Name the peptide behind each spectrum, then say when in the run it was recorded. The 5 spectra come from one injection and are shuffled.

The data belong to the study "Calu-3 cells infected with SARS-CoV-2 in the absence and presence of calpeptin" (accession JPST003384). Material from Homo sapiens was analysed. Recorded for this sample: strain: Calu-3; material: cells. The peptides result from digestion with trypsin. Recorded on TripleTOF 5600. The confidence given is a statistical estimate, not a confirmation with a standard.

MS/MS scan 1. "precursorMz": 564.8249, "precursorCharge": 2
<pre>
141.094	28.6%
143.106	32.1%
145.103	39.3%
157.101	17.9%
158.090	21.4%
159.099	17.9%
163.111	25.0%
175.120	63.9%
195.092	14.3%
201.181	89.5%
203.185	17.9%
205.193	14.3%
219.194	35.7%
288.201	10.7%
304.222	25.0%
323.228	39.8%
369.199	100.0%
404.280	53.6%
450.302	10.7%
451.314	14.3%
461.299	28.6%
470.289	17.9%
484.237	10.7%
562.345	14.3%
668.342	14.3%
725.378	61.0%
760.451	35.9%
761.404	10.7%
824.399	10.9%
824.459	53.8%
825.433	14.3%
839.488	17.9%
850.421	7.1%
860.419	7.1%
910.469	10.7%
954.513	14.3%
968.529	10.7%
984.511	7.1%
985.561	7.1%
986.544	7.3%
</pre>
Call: [+304.2054]-VGIADGHR [0.90]
Labelled peaks:
<pre>
141.094	28.6% [unassigned]
143.106	32.1% [unassigned]
145.103	39.3% [unassigned]
157.101	17.9% [unassigned]
158.090	21.4% [y1-NH3]
159.099	17.9% [unassigned]
163.111	25.0% [unassigned]
175.120	63.9% [y1]
195.092	14.3% [unassigned]
201.181	89.5% [unassigned]
203.185	17.9% [unassigned]
205.193	14.3% [unassigned]
219.194	35.7% [unassigned]
288.201	10.7% [unassigned]
304.222	25.0% [unassigned]
323.228	39.8% [unassigned]
369.199	100.0% [y3]
404.280	53.6% [b1]
450.302	10.7% [unassigned]
451.314	14.3% [unassigned]
461.299	28.6% [b2]
470.289	17.9% [unassigned]
484.237	10.7% [unassigned]
562.345	14.3% [unassigned]
668.342	14.3% [y6]
725.378	61.0% [y7]
760.451	35.9% [b5]
761.404	10.7% [unassigned]
824.399	10.9% [unassigned]
824.459	53.8% [unassigned]
825.433	14.3% [unassigned]
839.488	17.9% [unassigned]
850.421	7.1% [unassigned]
860.419	7.1% [unassigned]
910.469	10.7% [unassigned]
954.513	14.3% [b7]
968.529	10.7% [unassigned]
984.511	7.1% [unassigned]
985.561	7.1% [unassigned]
986.544	7.3% [unassigned]
</pre>
RT: 24.5 min

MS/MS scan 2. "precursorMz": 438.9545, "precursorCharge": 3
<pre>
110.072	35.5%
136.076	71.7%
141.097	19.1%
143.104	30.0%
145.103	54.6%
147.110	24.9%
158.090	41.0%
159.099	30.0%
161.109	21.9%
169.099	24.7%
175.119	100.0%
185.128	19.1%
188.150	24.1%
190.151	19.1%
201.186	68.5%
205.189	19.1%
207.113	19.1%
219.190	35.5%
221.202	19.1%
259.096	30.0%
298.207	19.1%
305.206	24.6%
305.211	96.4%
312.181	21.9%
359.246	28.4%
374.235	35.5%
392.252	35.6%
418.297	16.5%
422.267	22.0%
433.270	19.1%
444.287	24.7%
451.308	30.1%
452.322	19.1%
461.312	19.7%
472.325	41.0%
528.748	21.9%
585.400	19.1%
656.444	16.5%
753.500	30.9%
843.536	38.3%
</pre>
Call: [+304.2054]-RTPALIALR [0.99]
Labelled peaks:
<pre>
110.072	35.5% [unassigned]
136.076	71.7% [unassigned]
141.097	19.1% [unassigned]
143.104	30.0% [unassigned]
145.103	54.6% [unassigned]
147.110	24.9% [unassigned]
158.090	41.0% [y1-NH3]
159.099	30.0% [unassigned]
161.109	21.9% [unassigned]
169.099	24.7% [unassigned]
175.119	100.0% [y1]
185.128	19.1% [unassigned]
188.150	24.1% [unassigned]
190.151	19.1% [unassigned]
201.186	68.5% [unassigned]
205.189	19.1% [unassigned]
207.113	19.1% [unassigned]
219.190	35.5% [unassigned]
221.202	19.1% [unassigned]
259.096	30.0% [unassigned]
298.207	19.1% [unassigned]
305.206	24.6% [unassigned]
305.211	96.4% [intact tag]
312.181	21.9% [unassigned]
359.246	28.4% [y3]
374.235	35.5% [unassigned]
392.252	35.6% [unassigned]
418.297	16.5% [unassigned]
422.267	22.0% [b5 2+]
433.270	19.1% [unassigned]
444.287	24.7% [unassigned]
451.308	30.1% [unassigned]
452.322	19.1% [unassigned]
461.312	19.7% [b1]
472.325	41.0% [y4]
528.748	21.9% [unassigned]
585.400	19.1% [y5]
656.444	16.5% [y6]
753.500	30.9% [y7]
843.536	38.3% [b5]
</pre>
RT: 35.4 min

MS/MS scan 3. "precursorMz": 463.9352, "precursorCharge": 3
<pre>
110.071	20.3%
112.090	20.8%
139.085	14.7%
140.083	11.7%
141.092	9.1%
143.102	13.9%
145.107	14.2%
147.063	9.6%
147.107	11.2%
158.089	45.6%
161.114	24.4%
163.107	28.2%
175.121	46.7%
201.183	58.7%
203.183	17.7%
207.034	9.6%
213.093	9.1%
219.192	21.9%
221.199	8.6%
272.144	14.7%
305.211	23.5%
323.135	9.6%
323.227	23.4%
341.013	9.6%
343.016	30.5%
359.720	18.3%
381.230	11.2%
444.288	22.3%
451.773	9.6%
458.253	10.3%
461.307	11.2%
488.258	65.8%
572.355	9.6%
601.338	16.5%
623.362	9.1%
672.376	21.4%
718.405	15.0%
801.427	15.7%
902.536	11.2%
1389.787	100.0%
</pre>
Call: [+304.2054]-RQEAIAQNR [0.99]
Labelled peaks:
<pre>
110.071	20.3% [unassigned]
112.090	20.8% [unassigned]
139.085	14.7% [unassigned]
140.083	11.7% [unassigned]
141.092	9.1% [unassigned]
143.102	13.9% [unassigned]
145.107	14.2% [unassigned]
147.063	9.6% [unassigned]
147.107	11.2% [unassigned]
158.089	45.6% [unassigned]
161.114	24.4% [unassigned]
163.107	28.2% [unassigned]
175.121	46.7% [y1]
201.183	58.7% [unassigned]
203.183	17.7% [unassigned]
207.034	9.6% [unassigned]
213.093	9.1% [unassigned]
219.192	21.9% [unassigned]
221.199	8.6% [unassigned]
272.144	14.7% [unassigned]
305.211	23.5% [intact tag]
323.135	9.6% [unassigned]
323.227	23.4% [unassigned]
341.013	9.6% [unassigned]
343.016	30.5% [unassigned]
359.720	18.3% [unassigned]
381.230	11.2% [unassigned]
444.288	22.3% [unassigned]
451.773	9.6% [b5 2+]
458.253	10.3% [prec-NH3 3+]
461.307	11.2% [b1]
488.258	65.8% [y4]
572.355	9.6% [b2-NH3]
601.338	16.5% [y5]
623.362	9.1% [unassigned]
672.376	21.4% [y6]
718.405	15.0% [b3]
801.427	15.7% [y7]
902.536	11.2% [b5]
1389.787	100.0% [prec]
</pre>
RT: 19.8 min

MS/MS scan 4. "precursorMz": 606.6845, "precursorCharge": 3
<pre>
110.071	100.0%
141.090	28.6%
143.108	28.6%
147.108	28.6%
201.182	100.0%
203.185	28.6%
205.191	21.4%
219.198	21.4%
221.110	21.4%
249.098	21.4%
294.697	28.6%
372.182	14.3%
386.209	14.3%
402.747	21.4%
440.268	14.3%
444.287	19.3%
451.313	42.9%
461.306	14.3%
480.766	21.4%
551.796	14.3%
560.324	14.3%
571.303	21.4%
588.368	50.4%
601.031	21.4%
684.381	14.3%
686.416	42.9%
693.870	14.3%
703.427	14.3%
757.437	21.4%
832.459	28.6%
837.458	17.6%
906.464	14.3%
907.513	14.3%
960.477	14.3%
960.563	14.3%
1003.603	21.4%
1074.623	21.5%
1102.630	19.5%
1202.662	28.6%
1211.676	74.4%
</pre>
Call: [+304.2054]-RLEEQAAQHK[+304.2054] [0.99]
Labelled peaks:
<pre>
110.071	100.0% [H immonium]
141.090	28.6% [unassigned]
143.108	28.6% [unassigned]
147.108	28.6% [unassigned]
201.182	100.0% [unassigned]
203.185	28.6% [unassigned]
205.191	21.4% [unassigned]
219.198	21.4% [unassigned]
221.110	21.4% [unassigned]
249.098	21.4% [unassigned]
294.697	28.6% [unassigned]
372.182	14.3% [unassigned]
386.209	14.3% [unassigned]
402.747	21.4% [unassigned]
440.268	14.3% [unassigned]
444.287	19.3% [unassigned]
451.313	42.9% [y1]
461.306	14.3% [b1]
480.766	21.4% [b5 2+]
551.796	14.3% [b7 2+]
560.324	14.3% [unassigned]
571.303	21.4% [unassigned]
588.368	50.4% [y2]
601.031	21.4% [unassigned]
684.381	14.3% [unassigned]
686.416	42.9% [b3-NH3]
693.870	14.3% [unassigned]
703.427	14.3% [b3]
757.437	21.4% [unassigned]
832.459	28.6% [b4]
837.458	17.6% [unassigned]
906.464	14.3% [unassigned]
907.513	14.3% [unassigned]
960.477	14.3% [unassigned]
960.563	14.3% [unassigned]
1003.603	21.4% [unassigned]
1074.623	21.5% [unassigned]
1102.630	19.5% [unassigned]
1202.662	28.6% [unassigned]
1211.676	74.4% [unassigned]
</pre>
RT: 25.6 min

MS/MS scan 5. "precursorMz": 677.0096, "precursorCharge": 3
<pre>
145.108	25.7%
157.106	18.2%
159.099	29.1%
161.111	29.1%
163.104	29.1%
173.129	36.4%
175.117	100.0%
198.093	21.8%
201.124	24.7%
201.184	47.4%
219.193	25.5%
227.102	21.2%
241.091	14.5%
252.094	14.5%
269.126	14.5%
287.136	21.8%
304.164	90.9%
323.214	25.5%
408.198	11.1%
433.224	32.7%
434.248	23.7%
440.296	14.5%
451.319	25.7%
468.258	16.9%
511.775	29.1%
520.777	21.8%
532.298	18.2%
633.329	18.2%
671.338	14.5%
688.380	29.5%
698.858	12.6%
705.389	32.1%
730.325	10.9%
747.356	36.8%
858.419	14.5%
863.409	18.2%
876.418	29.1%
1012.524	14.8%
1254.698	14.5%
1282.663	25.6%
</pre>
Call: [+304.2054]-ERDFTSLENTVEER [0.99]
Labelled peaks:
<pre>
145.108	25.7% [unassigned]
157.106	18.2% [unassigned]
159.099	29.1% [unassigned]
161.111	29.1% [unassigned]
163.104	29.1% [unassigned]
173.129	36.4% [internal SL-CO]
175.117	100.0% [y1]
198.093	21.8% [unassigned]
201.124	24.7% [internal SL]
201.184	47.4% [unassigned]
219.193	25.5% [unassigned]
227.102	21.2% [unassigned]
241.091	14.5% [unassigned]
252.094	14.5% [unassigned]
269.126	14.5% [unassigned]
287.136	21.8% [y2-NH3]
304.164	90.9% [y2]
323.214	25.5% [unassigned]
408.198	11.1% [unassigned]
433.224	32.7% [unassigned]
434.248	23.7% [b1]
440.296	14.5% [unassigned]
451.319	25.7% [unassigned]
468.258	16.9% [b5-H2O 2+]
511.775	29.1% [b6-H2O 2+]
520.777	21.8% [b6 2+]
532.298	18.2% [unassigned]
633.329	18.2% [y5]
671.338	14.5% [prec-NH3 3+]
688.380	29.5% [unassigned]
698.858	12.6% [b9 2+]
705.389	32.1% [b3]
730.325	10.9% [y6-NH3]
747.356	36.8% [y6]
858.419	14.5% [unassigned]
863.409	18.2% [unassigned]
876.418	29.1% [y7]
1012.524	14.8% [unassigned]
1254.698	14.5% [unassigned]
1282.663	25.6% [b8]
</pre>
RT: 40.1 min